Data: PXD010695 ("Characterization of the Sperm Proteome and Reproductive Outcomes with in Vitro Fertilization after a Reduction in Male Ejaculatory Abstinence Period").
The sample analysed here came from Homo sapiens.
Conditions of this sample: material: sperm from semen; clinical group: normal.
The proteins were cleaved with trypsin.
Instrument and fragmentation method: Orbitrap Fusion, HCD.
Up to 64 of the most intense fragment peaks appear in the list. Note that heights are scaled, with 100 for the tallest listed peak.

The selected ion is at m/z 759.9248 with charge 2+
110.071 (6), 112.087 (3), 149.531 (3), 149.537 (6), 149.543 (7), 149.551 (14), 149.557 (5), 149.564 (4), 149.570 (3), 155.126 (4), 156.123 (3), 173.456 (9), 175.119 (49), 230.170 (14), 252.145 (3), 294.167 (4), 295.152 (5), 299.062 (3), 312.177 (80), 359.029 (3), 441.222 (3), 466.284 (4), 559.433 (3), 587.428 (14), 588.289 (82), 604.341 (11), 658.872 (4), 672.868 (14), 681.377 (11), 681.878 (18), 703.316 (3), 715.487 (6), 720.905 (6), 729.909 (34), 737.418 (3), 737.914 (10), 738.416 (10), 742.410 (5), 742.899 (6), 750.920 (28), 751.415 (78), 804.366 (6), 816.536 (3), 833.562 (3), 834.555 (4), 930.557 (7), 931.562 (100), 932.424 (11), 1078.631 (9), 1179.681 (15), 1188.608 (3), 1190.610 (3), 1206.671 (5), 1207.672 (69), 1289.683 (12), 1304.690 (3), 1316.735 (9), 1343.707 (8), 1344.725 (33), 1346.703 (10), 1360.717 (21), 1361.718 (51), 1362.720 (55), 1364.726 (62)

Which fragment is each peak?
b4 931.56
y4 588.29
y2 312.18
prec-NH3(2+) 751.42
b6 1207.67
y1 175.12
b7 1344.73
prec-H2O(2+) 750.92
a6 1179.68
b7(2+) 672.87
b1 587.43
whole tag 230.17
y7 932.42
b6(2+) 604.34
b5 1078.63
a7 1316.74
y6 804.37
b2 715.49
H immonium 110.07
y2-NH3 295.15
b4(2+) 466.28
y2-H2O 294.17
y3 441.22
b3 816.54
a1 559.43
y5 703.32
R-NH3 immonium 112.09

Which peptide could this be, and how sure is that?
* [+229.1629]-K[+229.1629]QTDFEHR 0.99

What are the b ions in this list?
b1, b2, b3, b4, b5, b6 and b7.

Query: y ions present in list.
y1, y2, y3, y4, y5, y6 and y7.

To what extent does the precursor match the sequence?
Referenced to the computed m/z of 759.9251, the error is -0.4 ppm.